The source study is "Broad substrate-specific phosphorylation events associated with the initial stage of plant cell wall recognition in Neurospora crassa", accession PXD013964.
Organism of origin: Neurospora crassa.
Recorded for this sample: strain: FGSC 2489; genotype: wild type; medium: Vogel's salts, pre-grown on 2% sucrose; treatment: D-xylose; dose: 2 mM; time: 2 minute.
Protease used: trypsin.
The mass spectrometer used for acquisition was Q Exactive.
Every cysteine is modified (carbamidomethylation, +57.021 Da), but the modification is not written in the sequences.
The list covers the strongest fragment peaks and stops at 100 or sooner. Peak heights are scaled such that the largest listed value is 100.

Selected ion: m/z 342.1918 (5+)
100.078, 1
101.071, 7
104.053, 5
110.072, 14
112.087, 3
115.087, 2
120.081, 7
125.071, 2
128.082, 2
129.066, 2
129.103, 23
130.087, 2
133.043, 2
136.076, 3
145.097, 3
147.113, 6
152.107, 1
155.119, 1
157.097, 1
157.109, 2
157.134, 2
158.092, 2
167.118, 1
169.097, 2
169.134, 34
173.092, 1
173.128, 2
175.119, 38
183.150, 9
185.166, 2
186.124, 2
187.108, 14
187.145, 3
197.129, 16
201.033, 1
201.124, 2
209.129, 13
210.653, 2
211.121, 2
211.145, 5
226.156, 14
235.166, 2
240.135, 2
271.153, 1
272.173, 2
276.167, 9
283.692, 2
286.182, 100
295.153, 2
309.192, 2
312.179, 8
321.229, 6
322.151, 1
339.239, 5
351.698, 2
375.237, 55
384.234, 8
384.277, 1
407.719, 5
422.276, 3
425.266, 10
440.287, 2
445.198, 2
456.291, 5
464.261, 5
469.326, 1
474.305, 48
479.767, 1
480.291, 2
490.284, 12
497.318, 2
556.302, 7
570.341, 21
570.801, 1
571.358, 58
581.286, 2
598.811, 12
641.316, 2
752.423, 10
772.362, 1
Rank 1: KPLTAGCARPVMIHR
P(correct): 0.99
Monoisotopic mass: 1705.9232 Da
Backbone bonds with an ion: 10 of 14
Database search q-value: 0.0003
Protein's organism: Neurospora crassa
Observed mass: 1705.923 Da
Stretches of unproven order: K1-P2, G6-C7, A8-R9, P10-V11
Explained peaks: y1 at 175.119, b2 at 226.156, immonium H at 110.072, b2-17 at 209.129, y10(2+) at 598.811, y8(2+) at 490.284, y6 at 752.423, y3 at 425.266, y2 at 312.179, y4 at 556.302, b3-18 at 321.229, immonium M at 104.053, b3 at 339.239, b4-18 at 422.276, immonium R-17 at 112.087, int(GCAR) at 445.198, immonium C(cam) at 133.043, y1-17 at 158.092, b4 at 440.287, y2-17 at 295.153, y1-18 at 157.109